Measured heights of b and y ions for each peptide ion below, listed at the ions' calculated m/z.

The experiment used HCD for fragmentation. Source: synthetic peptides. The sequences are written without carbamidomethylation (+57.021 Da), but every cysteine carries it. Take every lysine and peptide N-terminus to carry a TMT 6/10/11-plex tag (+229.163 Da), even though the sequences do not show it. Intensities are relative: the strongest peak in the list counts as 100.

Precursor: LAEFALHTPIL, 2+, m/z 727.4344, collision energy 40
245.186 8 y2
342.239 11 y3
343.254 13 b1
414.291 12 b2
443.286 2 y4
506.295 6 b7(2+)
543.334 34 b3
556.819 6 b8(2+)
605.345 3 b9(2+)
690.402 46 b4
761.440 100 b5
874.524 58 b6
1011.582 3 b7

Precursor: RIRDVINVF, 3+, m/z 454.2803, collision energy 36
166.086 23 y1
193.639 1 b1(2+)
250.181 1 b2(2+)
265.155 2 y2
328.232 7 b3(2+)
385.745 26 b4(2+)
435.280 15 b5(2+)
491.822 15 b6(2+)
548.843 100 b7(2+)
598.377 1 b8(2+)
770.483 1 b4
869.552 1 b5
1096.679 2 b7

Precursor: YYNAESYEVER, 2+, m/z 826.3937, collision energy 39
175.119 100 y1
304.162 12 y2
393.234 64 b1
403.230 42 y3
532.273 6 y4
556.297 24 b2
670.340 42 b3
695.336 6 y5
741.377 30 b4
782.368 35 y6
870.419 41 b5
911.411 9 y7
957.452 37 b6
982.448 14 y8
1096.491 17 y9
1120.515 14 b7
1249.557 26 b8
1259.554 35 y10
1348.626 3 b9
1477.668 10 b10

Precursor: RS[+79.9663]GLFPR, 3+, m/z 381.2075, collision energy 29
136.589 3 y2(2+)
175.119 42 y1
193.639 57 b1(2+)
210.124 9 y3(2+)
272.172 86 y2
277.138 61 b2(2+)
305.649 12 b3(2+)
362.191 28 b4(2+)
419.240 100 y3
435.725 31 b5(2+)
532.324 18 y4
589.346 69 y5

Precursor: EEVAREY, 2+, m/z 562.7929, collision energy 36
182.081 37 y1
311.124 8 y2
359.213 26 b1
407.735 53 b5(2+)
472.256 20 b6(2+)
488.255 83 b2
538.262 11 y4
587.324 100 b3
637.330 33 y5
658.361 73 b4
766.373 42 y6

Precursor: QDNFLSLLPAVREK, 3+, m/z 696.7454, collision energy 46
120.081 49 imm(F)
358.229 31 b1
376.276 46 y1
380.748 2 y4(2+)
464.793 19 y6(2+)
473.256 66 b2
505.318 31 y2
521.335 6 y7(2+)
577.877 2 y8(2+)
587.299 90 b3
621.393 6 y9(2+)
661.419 7 y3
677.935 3 y10(2+)
734.367 100 b4
751.469 2 y11(2+)
760.488 5 y4
792.459 2 b12(2+)
808.490 3 y12(2+)
847.451 37 b5
866.004 6 y13(2+)
928.578 82 y6
934.483 59 b6
1041.662 21 y7
1047.567 16 b7
1154.746 13 y8
1160.651 8 b8
1241.778 35 y9
1354.862 17 y10
1501.930 5 y11
1615.973 2 y12
1731.000 2 y13